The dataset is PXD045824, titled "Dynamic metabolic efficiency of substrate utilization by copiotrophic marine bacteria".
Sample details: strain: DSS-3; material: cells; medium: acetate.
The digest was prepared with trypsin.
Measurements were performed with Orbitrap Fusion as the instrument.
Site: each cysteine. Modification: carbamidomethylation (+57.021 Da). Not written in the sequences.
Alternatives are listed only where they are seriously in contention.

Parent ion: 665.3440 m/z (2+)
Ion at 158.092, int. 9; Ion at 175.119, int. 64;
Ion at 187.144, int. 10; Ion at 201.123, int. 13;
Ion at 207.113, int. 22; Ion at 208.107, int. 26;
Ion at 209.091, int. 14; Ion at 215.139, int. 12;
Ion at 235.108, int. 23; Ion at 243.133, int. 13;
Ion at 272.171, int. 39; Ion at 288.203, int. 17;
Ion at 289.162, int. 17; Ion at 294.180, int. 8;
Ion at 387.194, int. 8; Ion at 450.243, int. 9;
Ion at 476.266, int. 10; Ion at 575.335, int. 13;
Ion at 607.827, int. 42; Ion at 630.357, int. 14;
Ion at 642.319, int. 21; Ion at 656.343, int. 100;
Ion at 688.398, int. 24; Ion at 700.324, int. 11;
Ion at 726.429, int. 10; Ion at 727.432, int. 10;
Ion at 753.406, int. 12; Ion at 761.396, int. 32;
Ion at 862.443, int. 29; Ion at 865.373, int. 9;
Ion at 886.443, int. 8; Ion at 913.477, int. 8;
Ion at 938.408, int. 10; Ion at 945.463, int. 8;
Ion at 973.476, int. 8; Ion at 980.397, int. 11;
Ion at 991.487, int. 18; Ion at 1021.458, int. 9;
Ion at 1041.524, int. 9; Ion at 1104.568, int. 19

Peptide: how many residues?
Peptide length = 12 residues.

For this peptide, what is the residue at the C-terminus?
Arginine (R)

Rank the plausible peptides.
QPIETGEVMVAR
Assignment confidence: very likely

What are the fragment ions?
| m/z | ion |
|---|---|
| 656.343 | precursor-18^2+ |
| 175.119 | y1 |
| 761.396 | y7 |
| 862.443 | y8 |
| 208.107 | b2-18 |
| 1104.568 | y10 |
| 991.487 | y9 |
| 209.091 | b2-17 |
| 243.133 | IE internal |
| 575.335 | y5 |
| 215.139 | IE-28 internal |
| 476.266 | y4 |
| 158.092 | y1-17 |
| 973.476 | y9-18 |
Another precursor seems to contribute: DLRAEDVIENR/2 at m/z 665.34, with y2 289.162, y5 630.357, b6 700.324, y8 945.463, b9 1041.524